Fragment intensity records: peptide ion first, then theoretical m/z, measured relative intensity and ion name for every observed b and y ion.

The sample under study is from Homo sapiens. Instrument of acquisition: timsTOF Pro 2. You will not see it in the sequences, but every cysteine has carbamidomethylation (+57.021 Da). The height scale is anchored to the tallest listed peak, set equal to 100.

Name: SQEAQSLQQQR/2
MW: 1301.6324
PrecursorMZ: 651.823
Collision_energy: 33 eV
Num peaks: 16
216.10 21 b2
303.18 43 y2
345.14 45 b3
416.18 23 b4
431.24 23 y3
544.24 18 b5
559.29 40 y4
672.38 35 y5
744.35 22 b7
759.41 100 y6
872.41 24 b8
887.47 28 y7
958.51 56 y8
1000.47 15 b9
1087.55 32 y9
1128.53 14 b10

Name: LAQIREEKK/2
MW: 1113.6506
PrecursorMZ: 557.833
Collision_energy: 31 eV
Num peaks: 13
275.21 52 y2
313.19 48 b3
404.25 43 y3
426.27 33 b4
533.29 35 y4
582.37 51 b5
689.39 39 y5
711.41 32 b6
802.48 52 y6
840.46 89 b7
930.54 97 y7
968.55 100 b8
1001.57 50 y8

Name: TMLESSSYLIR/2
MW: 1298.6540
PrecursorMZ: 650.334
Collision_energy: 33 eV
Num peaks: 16
233.10 6 b2
288.20 12 y2
346.18 8 b3
401.29 19 y3
475.22 29 b4
562.25 20 b5
564.35 20 y4
649.29 10 b6
651.38 17 y5
738.41 23 y6
825.45 100 y7
899.38 11 b8
954.49 34 y8
1012.47 3 b9
1067.57 35 y9
1198.61 7 y10

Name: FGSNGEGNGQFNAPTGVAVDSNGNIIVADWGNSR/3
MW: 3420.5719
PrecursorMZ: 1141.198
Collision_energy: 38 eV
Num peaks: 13
619.29 17 y5
651.33 74 y12²⁺
734.32 55 y6
805.36 100 y7
809.38 83 y15²⁺
894.44 55 y17²⁺
904.43 93 y8
943.97 98 y18²⁺
1017.51 51 y9
1071.53 38 y21²⁺
1095.45 82 b11
1237.61 27 y24²⁺
1301.64 48 y25²⁺

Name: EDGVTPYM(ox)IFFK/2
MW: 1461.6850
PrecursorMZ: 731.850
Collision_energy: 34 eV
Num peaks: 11
245.08 34 b2
294.18 25 y2
302.10 18 b3
401.17 47 b4
502.21 33 b5
554.33 30 y4
701.37 19 y5
864.43 9 y6
961.49 100 y7
1062.53 34 y8
1161.60 25 y9

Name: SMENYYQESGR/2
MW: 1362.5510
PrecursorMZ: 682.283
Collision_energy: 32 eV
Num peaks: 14
219.08 19 b2
232.14 22 y2
319.17 28 y3
348.12 28 b3
448.22 26 y4
462.17 37 b4
576.27 100 y5
625.23 31 b5
739.34 87 y6
788.29 24 b6
902.40 25 y7
1016.44 43 y8
1045.39 4 b8
1145.49 41 y9

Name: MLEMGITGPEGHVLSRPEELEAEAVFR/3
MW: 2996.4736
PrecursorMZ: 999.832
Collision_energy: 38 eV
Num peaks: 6
374.17 74 b3
645.32 69 y11²⁺
776.37 11 b7
1111.56 57 y20²⁺
1162.09 100 y21²⁺
1247.14 55 y23²⁺

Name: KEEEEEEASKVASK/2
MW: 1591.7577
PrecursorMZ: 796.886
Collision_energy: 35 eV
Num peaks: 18
258.14 58 b2
305.18 92 y3
404.25 38 y4
516.23 100 b4
619.38 54 y6
645.27 75 b5
690.41 95 y7
774.32 61 b6
819.46 36 y8
903.36 89 b7
948.50 54 y9
974.39 17 b8
1061.43 67 b9
1077.54 69 y10
1189.52 31 b10
1206.58 74 y11
1288.59 26 b11
1464.67 44 y13

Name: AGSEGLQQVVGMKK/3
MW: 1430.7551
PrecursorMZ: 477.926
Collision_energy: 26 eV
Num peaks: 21
216.10 30 b3
275.21 41 y2
331.21 53 y6²⁺
402.16 23 b5
459.27 29 y8²⁺
463.27 95 y4
515.25 32 b6
515.81 40 y9²⁺
544.32 62 y10²⁺
562.34 100 y5
608.84 73 y11²⁺
643.30 20 b7
643.33 18 b13²⁺
652.36 54 y12²⁺
661.41 50 y6
680.87 71 y13²⁺
771.36 57 b8
789.47 24 y7
917.52 59 y8
1026.52 10 b11
1030.61 37 y9

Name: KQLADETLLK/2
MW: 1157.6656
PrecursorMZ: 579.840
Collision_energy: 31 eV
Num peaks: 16
257.16 18 b2
260.20 9 y2
370.24 43 b3
373.28 35 y3
441.28 21 b4
474.33 30 y4
556.31 35 b5
603.37 13 y5
685.35 17 b6
718.40 17 y6
786.40 40 b7
789.44 50 y7
899.48 76 b8
902.52 100 y8
1012.57 23 b9
1030.58 28 y9

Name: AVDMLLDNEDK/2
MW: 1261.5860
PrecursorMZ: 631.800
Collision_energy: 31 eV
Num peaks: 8
286.14 100 b3
505.23 80 y4
530.26 31 b5
620.25 88 y5
733.34 86 y6
846.42 76 y7
977.46 67 y8
1092.49 71 y9